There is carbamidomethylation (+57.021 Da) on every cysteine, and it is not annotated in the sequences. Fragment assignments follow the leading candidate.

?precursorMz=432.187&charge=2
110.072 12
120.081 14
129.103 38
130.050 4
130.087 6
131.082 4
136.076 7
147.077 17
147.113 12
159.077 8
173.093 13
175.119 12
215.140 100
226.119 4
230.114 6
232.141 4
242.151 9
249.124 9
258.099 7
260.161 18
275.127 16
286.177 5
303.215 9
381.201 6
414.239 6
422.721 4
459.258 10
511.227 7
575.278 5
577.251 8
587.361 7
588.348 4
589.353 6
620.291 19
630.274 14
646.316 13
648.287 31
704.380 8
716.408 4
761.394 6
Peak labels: 175.119 y1; 575.278 y5; 646.316 y6
Interpretation: GCAEEAAR (confidence 90%)
Calculated monoisotopic mass: 862.3603 Da
Backbone bonds with an ion: 3 of 7
Precursor neutral mass: 862.359 Da

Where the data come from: The specimen is from Danio rerio. Experimental condition: material: gastrointestinal tract. The proteins had been digested by trypsin. Fragmentation was carried out by HCD, with Q Exactive HF as the instrument.